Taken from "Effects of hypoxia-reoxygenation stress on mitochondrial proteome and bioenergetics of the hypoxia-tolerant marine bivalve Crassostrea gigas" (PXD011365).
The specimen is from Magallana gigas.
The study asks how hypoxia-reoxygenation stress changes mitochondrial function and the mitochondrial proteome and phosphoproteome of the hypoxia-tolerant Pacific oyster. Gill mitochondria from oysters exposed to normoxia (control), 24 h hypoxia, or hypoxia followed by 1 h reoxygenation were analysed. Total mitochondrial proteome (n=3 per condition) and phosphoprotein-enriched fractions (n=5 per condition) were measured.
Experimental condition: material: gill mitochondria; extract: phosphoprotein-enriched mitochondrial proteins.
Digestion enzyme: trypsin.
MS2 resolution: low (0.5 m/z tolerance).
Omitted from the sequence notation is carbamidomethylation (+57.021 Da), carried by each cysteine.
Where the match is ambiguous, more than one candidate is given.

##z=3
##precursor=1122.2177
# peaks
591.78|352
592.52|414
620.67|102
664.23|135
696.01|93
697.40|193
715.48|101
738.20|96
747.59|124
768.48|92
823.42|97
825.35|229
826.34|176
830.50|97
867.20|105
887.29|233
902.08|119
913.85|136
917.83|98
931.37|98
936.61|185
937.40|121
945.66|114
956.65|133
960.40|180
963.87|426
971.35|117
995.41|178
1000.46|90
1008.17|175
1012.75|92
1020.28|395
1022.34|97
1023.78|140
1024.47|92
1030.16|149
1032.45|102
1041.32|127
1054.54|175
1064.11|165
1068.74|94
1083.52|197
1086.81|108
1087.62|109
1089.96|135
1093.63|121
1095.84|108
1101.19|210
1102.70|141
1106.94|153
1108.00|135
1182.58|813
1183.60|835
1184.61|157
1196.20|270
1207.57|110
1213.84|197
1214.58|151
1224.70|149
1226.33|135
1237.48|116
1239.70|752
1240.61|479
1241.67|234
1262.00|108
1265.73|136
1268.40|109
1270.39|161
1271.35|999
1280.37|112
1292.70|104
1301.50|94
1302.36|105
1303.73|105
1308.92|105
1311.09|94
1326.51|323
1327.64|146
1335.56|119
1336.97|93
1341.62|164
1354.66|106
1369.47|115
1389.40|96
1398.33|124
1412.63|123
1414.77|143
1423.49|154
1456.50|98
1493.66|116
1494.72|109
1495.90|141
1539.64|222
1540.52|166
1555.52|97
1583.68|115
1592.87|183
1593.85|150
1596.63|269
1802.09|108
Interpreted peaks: y11(2+) (591.78), b6 or y6-H2O (697.40), y6 (715.48), b7 (825.35), y7 (830.50), y17(2+) (887.29), y18(2+) (936.61), b18(2+) (963.87), b19(2+) (1020.28), y11 (1182.58), y12 (1239.70), y12 M+1 (1240.61), b25(2+) (1268.40), y13 (1326.51), y13 M+1 (1327.64), b14 (1493.66), b14 M+1 (1494.72), b15 (1592.87), b15 M+1 (1593.85)
Peptide call: SYIEGFQPSQADAVVFDALSGPPSADLENALR
Match confidence: 90%
Other contenders: none
Modifications: none; Formula: C149H226N38O51; Calculated mass: 3363.6259 Da; Precursor error: +1.6 ppm; Bond coverage: 9 of 31; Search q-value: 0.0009; Measured neutral mass: 3363.631 Da; Order not shown by the fragments: S1-Q7, P8-V14, F16-A18, P22-A25, L27-R32